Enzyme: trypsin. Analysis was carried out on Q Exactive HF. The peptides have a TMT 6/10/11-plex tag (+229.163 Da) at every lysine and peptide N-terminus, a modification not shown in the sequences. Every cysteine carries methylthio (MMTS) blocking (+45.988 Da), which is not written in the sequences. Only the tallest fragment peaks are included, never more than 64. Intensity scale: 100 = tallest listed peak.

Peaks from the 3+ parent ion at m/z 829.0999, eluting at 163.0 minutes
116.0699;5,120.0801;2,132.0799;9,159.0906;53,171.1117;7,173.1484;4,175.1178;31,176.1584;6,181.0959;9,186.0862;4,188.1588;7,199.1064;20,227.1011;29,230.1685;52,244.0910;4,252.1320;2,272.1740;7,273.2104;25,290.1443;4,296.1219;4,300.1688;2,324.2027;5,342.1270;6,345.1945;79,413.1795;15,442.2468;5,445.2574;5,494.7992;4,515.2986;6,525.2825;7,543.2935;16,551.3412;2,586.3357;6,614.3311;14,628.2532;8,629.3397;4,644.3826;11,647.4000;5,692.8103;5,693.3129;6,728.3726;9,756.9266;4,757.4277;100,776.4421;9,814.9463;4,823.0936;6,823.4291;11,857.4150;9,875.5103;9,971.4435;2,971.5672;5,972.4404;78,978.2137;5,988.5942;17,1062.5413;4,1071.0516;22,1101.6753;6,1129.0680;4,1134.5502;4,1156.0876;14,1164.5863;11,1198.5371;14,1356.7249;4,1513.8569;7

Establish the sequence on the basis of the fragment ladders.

Given a precursor m/z of 829.0999 and a charge of 3+, the neutral mass equals 2484.278 Da.

y fragments, read from the C-terminus, starting with one water and one proton (19.018):
y1 175.1178: +156.1000 = R
y2 290.1443: +115.0265 = D
y3 647.4000: +357.2557 = K(+229.16)
y4 776.4421: +129.0421 = E
y5 875.5103: +99.0682 = V
y6 988.5942: +113.0839 = L/I
y7 1101.6753: +113.0811 = L/I
y? 1513.8569: +412.1816 = a gap, not read here
The gap from the last y ion to the whole peptide (MH+) is 971.43, which corresponds to a gap, not read here

b ladder as read from the N-terminus, with a proton (1.007) as the base:
b1 345.1945: +344.1872 = D with the terminal +229.16
b2 442.2468: +97.0523 = P
b3 543.2935: +101.0467 = T
b4 614.3311: +71.0376 = A
b5 728.3726: +114.0415 = N
b6 857.4150: +129.0424 = E
b7 972.4404: +115.0254 = D
b9 1198.5371: +226.0967 = a gap, perhaps E + P

From b 1198.5371, y 1101.6753 and the neutral mass: 186.08 = W

Together the steps give DPTANED[226.0967 Da]WLLVEKDR, with each open stretch written as its mass. Each L may be isoleucine.

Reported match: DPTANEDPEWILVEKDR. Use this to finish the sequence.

Gap 226.0967 -> PE (226.095)
Calculated mass 2484.290 Da; observed 2484.278 Da.

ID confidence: very high
Peaks accounted for: 159.0906 -> imm. W; 171.1117 -> internal PT-CO; 175.1178 -> y1; 181.0959 -> internal PT-H2O; 186.0862 -> internal AN; 199.1064 -> internal PT; 227.1011 -> internal PE; 230.1685 -> whole tag; 244.0910 -> internal NE; 272.1740 -> internal WI-CO; 290.1443 -> y2; 300.1688 -> internal WI; 324.2027 -> y3++; 342.1270 -> internal EDP; 345.1945 -> b1; 413.1795 -> internal PEW; 442.2468 -> b2; 494.7992 -> y6++; 515.2986 -> a3; 525.2825 -> b3-H2O; 543.2935 -> b3; 551.3412 -> y7++; 586.3357 -> a4; 614.3311 -> b4; 628.2532 -> internal PTANED; 644.3826 -> y8++; 647.4000 -> y3; 728.3726 -> b5; 757.4277 -> y10++; 776.4421 -> y4; 814.9463 -> y11++; 823.0936 -> prec-H2O+++; 823.4291 -> prec-NH3+++; 857.4150 -> b6; 875.5103 -> y5; 971.5672 -> y6-NH3; 972.4404 -> b7; 988.5942 -> y6; 1062.5413 -> y16-NH3++; 1071.0516 -> y16++; 1101.6753 -> y7; 1156.0876 -> b16++; 1198.5371 -> b9; 1513.8569 -> y10